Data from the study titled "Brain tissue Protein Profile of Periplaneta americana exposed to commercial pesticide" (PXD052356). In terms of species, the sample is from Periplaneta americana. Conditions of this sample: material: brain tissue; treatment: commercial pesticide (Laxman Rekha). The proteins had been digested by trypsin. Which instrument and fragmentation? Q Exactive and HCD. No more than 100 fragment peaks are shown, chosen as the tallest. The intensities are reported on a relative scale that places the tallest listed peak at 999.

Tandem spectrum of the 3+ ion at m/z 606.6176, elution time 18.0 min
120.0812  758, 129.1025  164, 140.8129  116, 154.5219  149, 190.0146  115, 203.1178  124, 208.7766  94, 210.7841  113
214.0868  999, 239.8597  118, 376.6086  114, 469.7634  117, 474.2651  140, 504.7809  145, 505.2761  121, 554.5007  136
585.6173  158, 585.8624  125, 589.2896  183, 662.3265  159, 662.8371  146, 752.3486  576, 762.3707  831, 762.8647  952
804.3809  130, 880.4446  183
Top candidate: FM(ox)AEEADKKYDEVAR (prob. 99%)
Molecular formula: C78H120N20O28S
Precursor error: +0.4 ppm
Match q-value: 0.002
Neutral mass: 1816.831 Da
Order taken from the database: F1-M2, A3-E4, E5-D7, E12-R15
Ion assignments:
120.0812,immonium F
474.2651,y4
504.7809,y8++
589.2896,y5
662.3265,y11++
752.3486,y6
762.3707,y13++
880.4446,y7